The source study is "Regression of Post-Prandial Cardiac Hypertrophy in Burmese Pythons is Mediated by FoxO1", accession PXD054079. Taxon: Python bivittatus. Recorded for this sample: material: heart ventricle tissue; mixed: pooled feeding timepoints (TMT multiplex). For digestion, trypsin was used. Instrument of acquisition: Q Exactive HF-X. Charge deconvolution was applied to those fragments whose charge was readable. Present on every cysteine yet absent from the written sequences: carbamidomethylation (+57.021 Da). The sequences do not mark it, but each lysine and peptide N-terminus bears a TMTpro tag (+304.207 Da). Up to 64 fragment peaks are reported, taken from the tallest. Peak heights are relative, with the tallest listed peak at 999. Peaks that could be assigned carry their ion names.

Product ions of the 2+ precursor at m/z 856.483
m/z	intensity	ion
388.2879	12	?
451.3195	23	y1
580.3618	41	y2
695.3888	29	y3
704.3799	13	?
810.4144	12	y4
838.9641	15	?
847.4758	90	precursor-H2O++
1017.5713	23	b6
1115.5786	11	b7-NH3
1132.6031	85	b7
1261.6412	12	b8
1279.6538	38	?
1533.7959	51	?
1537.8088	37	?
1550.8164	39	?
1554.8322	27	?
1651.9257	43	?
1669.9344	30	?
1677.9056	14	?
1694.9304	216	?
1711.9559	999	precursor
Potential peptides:
#1 RGEVRDDEK	secure
Molecular formula: C59[13C]14H124N18[15N]4O24
Calculated mass: 1710.9510 Da
Explained intensity: 71%
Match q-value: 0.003
Protein's organism: Python bivittatus
Order not fixed by the main ion series: R1-R5